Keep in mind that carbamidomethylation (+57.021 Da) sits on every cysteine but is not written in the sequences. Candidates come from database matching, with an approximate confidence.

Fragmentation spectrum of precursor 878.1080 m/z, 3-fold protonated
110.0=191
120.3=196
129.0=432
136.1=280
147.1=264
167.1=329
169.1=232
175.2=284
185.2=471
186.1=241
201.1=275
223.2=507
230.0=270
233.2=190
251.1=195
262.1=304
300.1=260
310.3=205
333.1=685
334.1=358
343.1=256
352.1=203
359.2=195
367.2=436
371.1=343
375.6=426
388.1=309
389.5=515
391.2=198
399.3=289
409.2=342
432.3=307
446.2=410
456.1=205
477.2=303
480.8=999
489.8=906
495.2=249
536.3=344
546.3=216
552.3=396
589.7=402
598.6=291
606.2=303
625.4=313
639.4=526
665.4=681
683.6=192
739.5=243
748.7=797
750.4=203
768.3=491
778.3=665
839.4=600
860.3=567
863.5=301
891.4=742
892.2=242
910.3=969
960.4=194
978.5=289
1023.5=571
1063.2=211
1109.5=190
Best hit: RLEHELISMSANDILAAESGQGYK - 99%
Modifications: none | Molecular formula: C112H182N32O39S | Bonds covered: 19 of 23 | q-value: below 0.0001 | Protein match: Uncharacterized protein (SPN3US_0254, G5DEZ7) | Protein's organism: Salmonella phage | Measured neutral mass: 2631.302 Da
Peak assignments: immonium H 110.0, a1 or y1-H2O 129.0, immonium Y 136.1, y1 147.1, y2 310.3, b5++ 333.1, y3 367.2, b3 399.3, b7++ 446.2, y4-H2O 477.2, b8++ 489.8, y4 495.2, b4 536.3, y5 552.3, b16+++ or b10++ 598.6, y6 639.4, b5 or b18+++ 665.4, y13++ 683.6, b13++ 748.7, y7 768.3, b6 778.3, y8 839.4, b7 891.4, y9 910.3, b8-H2O 960.4, b8 978.5, y10 1023.5, b9 1109.5

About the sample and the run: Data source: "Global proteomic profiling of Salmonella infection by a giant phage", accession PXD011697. In terms of species, the sample is from Salmonella phage SPN3US. Conditions of this sample: material: cells; medium: M9CA medium with glucose. Peptides were generated by digestion with trypsin. Mass spectrometer used: Orbitrap Fusion Lumos. Expect fragment mass errors of up to 0.5 m/z.